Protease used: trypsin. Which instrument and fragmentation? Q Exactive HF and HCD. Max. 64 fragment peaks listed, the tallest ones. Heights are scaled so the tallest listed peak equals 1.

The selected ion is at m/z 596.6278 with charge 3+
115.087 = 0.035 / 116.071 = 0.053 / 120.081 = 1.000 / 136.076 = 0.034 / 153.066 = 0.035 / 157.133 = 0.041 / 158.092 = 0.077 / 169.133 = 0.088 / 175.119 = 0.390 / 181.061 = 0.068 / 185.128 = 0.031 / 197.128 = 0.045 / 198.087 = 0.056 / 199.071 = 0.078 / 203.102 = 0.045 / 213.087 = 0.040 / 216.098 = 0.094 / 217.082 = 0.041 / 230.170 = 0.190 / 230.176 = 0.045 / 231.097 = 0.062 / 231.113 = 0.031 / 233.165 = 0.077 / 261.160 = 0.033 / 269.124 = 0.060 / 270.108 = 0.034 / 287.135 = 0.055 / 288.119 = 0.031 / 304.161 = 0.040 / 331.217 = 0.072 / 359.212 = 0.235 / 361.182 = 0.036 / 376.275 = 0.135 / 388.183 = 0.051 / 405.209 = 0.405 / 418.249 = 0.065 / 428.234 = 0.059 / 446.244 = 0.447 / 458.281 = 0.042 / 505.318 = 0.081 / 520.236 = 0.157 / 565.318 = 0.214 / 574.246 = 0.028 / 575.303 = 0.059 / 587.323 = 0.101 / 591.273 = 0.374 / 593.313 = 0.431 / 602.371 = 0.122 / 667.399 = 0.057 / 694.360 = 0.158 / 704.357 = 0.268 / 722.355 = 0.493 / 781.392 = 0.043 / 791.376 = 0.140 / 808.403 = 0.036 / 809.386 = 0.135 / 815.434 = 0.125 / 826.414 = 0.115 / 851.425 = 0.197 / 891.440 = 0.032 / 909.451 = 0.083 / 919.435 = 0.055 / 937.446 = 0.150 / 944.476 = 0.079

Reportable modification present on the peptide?
Yes. Modification(s): a TMT 6/10/11-plex tag on the N-terminus.

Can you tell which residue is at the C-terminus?
R, that is, arginine.

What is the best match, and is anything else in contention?
[TMT6plex]-ESFESQFLADTER - 0.99

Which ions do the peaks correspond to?
120.08 immonium F, 157.13 internal LA-28, 158.09 y1-17, 175.12 y1, 185.13 internal LA, 198.09 internal SQ-18, 199.07 internal ES-18, 203.10 internal TE-28, 213.09 internal TE-18, 216.10 internal SQ, 217.08 internal ES, 230.17 intact tag, 231.10 internal TE, 233.17 internal FL-28, 261.16 internal FL, 270.11 internal ADT-18, 287.14 y2-17, 288.12 internal ADT, 304.16 y2, 331.22 a1, 359.21 b1, 388.18 y3-17, 405.21 y3, 418.25 a2, 428.23 b2-18, 446.24 b2, 520.24 y4, 565.32 a3, 574.25 y5-17, 575.30 b3-18, 591.27 y5, 593.31 b3, 694.36 a4, 704.36 y6, 722.36 b4, 781.39 a5, 791.38 b5-18, 809.39 b5, 851.43 y7, 909.45 a6, 919.44 b6-18, 937.45 b6